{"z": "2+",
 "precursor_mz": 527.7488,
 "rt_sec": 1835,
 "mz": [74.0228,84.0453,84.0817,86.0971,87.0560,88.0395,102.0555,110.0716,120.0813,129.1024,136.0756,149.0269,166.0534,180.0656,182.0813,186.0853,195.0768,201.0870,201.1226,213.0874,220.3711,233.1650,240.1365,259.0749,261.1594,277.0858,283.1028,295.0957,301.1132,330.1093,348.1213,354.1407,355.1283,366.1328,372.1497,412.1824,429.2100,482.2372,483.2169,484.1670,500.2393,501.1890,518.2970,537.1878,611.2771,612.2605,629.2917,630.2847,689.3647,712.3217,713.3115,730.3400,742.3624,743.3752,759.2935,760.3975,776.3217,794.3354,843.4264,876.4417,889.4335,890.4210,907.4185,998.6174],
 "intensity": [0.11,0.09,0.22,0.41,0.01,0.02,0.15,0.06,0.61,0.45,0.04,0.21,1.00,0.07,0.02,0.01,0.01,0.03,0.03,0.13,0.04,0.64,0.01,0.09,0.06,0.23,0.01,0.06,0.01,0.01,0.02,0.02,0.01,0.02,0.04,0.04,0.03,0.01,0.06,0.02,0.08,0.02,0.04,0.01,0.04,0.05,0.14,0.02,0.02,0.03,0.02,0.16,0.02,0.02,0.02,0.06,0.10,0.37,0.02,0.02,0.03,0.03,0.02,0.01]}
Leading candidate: FIKEGNAEM[+15.9949]
Probability: 99%
Next best: -
Molecular formula: C45H71N11O16S
Calculated monoisotopic mass: 1053.4801 Da
Precursor error: +2.8 ppm
Intensity explained: 69%
Cleavages seen: 6 of 8
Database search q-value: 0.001
Source protein: LisH domain-containing protein ARMC9 (ARMC9, Q7Z3E5)
Location: 551-559
Species: Homo sapiens
Observed mass: 1053.483 Da
Order taken from the database: K3-E4, G5-N6
Annotation: 166.0534 y1; 233.1650 a2; 120.0813 immonium F; 86.0971 immonium L/I; 794.3354 y7; 277.0858 y2-H2O; 84.0817 immonium K-NH3; 730.3400 y7-CH4SO; 102.0555 immonium E; 776.3217 y7-H2O; 84.0453 immonium E-H2O; 261.1594 b2; 760.3975 b7; 295.0957 y2; 372.1497 int. EGNA; 518.2970 b4; 201.0870 int. AE; 429.2100 int. KEGN; 889.4335 b8; 689.3647 b6; 743.3752 b7-NH3; 348.1213 y3-H2O; 366.1328 y3; 907.4185 y8; 301.1132 int. EGN; 283.1028 int. EGN-H2O; 87.0560 immonium N; 186.0853 int. NA

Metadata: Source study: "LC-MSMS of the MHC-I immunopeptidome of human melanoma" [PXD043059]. Sampled organism(s): Homo sapiens. Sample conditions: extract: MHC class I immunoprecipitated peptides. The peptides went into the measurement without being digested by a protease. Run on orbitrap.